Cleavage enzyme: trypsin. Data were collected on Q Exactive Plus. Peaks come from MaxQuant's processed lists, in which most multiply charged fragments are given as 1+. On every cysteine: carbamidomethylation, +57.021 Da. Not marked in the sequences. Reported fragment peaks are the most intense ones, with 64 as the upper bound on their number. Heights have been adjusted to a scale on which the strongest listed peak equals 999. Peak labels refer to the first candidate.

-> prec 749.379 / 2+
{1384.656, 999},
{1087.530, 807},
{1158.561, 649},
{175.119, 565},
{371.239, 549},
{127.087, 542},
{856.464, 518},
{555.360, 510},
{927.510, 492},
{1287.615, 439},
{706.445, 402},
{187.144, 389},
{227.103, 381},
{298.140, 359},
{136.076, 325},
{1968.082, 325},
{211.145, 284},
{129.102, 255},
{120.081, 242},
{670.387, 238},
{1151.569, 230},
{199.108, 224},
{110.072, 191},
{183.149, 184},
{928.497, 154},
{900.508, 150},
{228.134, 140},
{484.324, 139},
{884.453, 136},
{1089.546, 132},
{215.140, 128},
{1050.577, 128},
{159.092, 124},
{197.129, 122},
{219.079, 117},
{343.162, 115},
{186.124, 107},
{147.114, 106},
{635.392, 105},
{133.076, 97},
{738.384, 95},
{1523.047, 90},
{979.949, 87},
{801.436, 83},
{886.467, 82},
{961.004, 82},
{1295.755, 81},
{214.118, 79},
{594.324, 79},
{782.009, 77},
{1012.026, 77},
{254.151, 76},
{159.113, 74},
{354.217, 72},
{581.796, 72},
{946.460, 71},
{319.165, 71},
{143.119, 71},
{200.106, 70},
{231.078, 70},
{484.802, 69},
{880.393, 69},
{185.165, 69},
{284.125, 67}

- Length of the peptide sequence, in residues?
  It contains 13 residues.

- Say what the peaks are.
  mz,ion
175.12,y1 +R
371.24,y3 +PV
484.32,y4 +L
555.36,y5 +A
670.39,y6 +D
856.46,y7 +W
927.51,y8 +A
1087.53,y9 +C
1158.56,y10 +A
1287.62,y11 +E
1384.66,y12 +P
211.15,b2 +LP
354.22,y3-NH3
183.15,a2
197.13,int PV
199.11,int PE-CO
227.10,int PE
298.14,int PEA
159.09,imm(W)

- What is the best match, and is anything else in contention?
  LPEACAWDALPVR, confident

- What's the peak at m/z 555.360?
  The peak at m/z 555.360 belongs to y5, i.e. the last 5 residues (ALPVR), charge 1+.